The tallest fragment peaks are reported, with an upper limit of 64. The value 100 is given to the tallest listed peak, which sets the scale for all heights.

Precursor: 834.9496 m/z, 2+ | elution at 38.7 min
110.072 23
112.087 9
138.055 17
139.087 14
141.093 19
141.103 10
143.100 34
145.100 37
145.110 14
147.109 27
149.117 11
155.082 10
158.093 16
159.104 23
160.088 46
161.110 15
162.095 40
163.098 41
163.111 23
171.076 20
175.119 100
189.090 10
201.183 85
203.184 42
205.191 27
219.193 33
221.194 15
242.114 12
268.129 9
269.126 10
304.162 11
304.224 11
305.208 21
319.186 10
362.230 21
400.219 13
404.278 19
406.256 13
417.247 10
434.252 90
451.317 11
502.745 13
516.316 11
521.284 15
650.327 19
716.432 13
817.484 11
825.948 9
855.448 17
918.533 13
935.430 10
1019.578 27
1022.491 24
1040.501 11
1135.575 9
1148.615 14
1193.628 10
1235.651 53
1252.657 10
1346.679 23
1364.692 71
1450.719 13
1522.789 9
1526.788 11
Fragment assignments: 175.119 = y1, 304.162 = y2, 417.247 = y3, 516.316 = y4, 716.432 = y6, 817.484 = y7, 918.533 = y8, 1019.578 = y9, 1148.615 = y10, 1235.651 = y11, 434.252 = b1, 521.284 = b2, 650.327 = b3, 1040.501 = b7, 1252.657 = b9, 158.093 = y1-17, 400.219 = y3-17, 1022.491 = b7-18, 1135.575 = b8-18, 406.256 = a1, 825.948 = prec-18^2+, 112.087 = imm R-17
First choice: [+304.2054]-ESETTTSLVLER (99%)
Molecular formula: C63[13C]7H121N18[15N]O27
Precursor mass error: -2.3 ppm
Matched intensity: 35%
Backbone bonds with an ion: 11 of 11
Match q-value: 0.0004
From protein: Single-stranded DNA-binding protein, mitochondrial (SSBP1, Q04837)
Protein positions: 17-28
Termini: one end was not made by the enzyme

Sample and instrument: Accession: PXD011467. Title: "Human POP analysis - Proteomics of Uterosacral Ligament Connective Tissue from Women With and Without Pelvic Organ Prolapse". The sample was prepared from Homo sapiens. The study looks for proteins that differ in uterosacral ligament connective tissue between women with pelvic organ prolapse and control women. Tissue from four prolapse patients and four controls was labelled with iTRAQ, and the labelled samples were pooled and analysed together; candidates were checked by western blot. Experimental condition: material: uterosacral ligament connective tissue. Peptides were produced with trypsin as the protease. Instrument = Q Exactive.